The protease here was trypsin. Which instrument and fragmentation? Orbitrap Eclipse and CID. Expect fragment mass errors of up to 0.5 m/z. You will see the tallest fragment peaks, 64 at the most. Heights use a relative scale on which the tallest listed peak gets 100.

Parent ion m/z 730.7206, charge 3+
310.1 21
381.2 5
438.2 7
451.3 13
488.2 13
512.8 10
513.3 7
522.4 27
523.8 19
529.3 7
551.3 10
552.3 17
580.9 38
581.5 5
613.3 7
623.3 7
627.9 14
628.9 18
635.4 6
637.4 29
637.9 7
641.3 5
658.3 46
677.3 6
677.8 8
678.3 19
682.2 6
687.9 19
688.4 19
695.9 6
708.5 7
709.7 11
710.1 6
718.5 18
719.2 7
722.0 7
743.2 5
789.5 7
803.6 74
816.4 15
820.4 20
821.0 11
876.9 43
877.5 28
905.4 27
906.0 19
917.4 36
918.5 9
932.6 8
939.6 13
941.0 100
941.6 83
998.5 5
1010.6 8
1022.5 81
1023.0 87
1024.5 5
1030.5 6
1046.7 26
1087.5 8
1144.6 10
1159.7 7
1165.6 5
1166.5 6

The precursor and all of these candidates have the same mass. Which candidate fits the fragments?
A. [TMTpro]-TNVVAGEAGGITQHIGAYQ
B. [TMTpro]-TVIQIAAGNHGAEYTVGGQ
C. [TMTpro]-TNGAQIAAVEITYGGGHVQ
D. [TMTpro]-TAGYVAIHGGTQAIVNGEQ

The answer is [TMTpro]-TNVVAGEAGGITQHIGAYQ, option A.

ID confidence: secure
Annotation: 310.1 (y_2) | 381.2 (y_3) | 438.2 (y_4) | 551.3 (y_5) | 688.4 (y_6) | 816.4 (y_7) | 917.4 (y_8) | 1030.5 (y_9) | 1087.5 (y_10) | 1144.6 (y_11) | 718.5 (b_4) | 789.5 (b_5) | 1046.7 (b_8) | 523.8 (b_8(2+)) | 552.3 (b_9(2+)) | 580.9 (b_10(2+)) | 637.4 (b_11(2+)) | 687.9 (b_12(2+)) | 820.4 (b_14(2+)) | 876.9 (b_15(2+)) | 905.4 (b_16(2+)) | 941.0 (b_17(2+)) | 1023.0 (b_18(2+)) | 918.5 (y_8 isotope)